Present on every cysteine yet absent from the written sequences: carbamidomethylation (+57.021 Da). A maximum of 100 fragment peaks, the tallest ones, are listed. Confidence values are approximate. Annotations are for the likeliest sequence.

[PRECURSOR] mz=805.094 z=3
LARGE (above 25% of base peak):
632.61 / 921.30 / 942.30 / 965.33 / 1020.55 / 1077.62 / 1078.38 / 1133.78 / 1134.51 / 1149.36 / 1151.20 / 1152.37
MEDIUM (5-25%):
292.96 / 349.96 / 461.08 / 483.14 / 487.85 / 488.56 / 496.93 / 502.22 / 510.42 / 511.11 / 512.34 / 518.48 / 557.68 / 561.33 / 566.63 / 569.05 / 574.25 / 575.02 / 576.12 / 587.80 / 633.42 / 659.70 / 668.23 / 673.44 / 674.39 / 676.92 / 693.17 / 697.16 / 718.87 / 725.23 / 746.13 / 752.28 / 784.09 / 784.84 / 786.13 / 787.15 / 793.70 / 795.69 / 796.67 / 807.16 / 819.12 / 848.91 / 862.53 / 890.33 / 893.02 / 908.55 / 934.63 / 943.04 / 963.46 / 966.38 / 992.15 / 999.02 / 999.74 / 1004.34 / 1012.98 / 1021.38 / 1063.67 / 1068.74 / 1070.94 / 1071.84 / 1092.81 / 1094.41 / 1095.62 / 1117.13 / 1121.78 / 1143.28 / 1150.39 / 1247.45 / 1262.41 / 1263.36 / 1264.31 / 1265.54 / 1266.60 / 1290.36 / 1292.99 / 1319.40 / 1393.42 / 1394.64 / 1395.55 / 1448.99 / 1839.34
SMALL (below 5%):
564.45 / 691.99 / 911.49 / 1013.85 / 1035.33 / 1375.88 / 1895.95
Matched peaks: 461.08 is b7^2; 483.14 is y8^2; 511.11 is b8^2; 574.25 is y5; 576.12 is y10^2; 632.61 is y11^2; 673.44 is y6; 674.39 is y6+i; 693.17 is b5; 697.16 is y12^2; 725.23 is b12^2; 807.16 is b6; 921.30 is b7; 934.63 is y16^2; 965.33 is y8; 966.38 is y8+i; 999.02 is y17^2; 1004.34 is b17-NH3^2 or b17-H2O^2; 1012.98 is b17^2; 1020.55 is b8; 1021.38 is b8+i; 1077.62 is b18^2; 1094.41 is y9; 1134.51 is b19^2; 1149.36 is b9; 1150.39 is b9+i; 1151.20 is y10; 1152.37 is y10+i; 1247.45 is y11-NH3; 1262.41 is b10; 1263.36 is b10+i; 1264.31 is y11; 1319.40 is b11; 1393.42 is y12
Best candidate: FIREFNNVELGEYEVGKEIK
Estimated confidence: almost certain
Close rivals: nothing close
Elemental formula: C110H169N27O34
Intensity explained: 52%
Cleavages seen: 15 of 19
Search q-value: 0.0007
Protein's organism: Trichococcus patagoniensis
Order not fixed by the main ion series: F1-R3, Y13-E14, G16-K17

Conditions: Sample origin: Trichococcus patagoniensis. Sample details: strain: DSM 18806T; material: cells; treatment: growth at 0 °C; extract: French press lysate, in-gel tryptic digest; fraction: gel slice d. Protease for the digest: trypsin. The spectra come from LTQ Orbitrap, and fragmentation was by CID. MS2 resolution: low (0.5 m/z tolerance).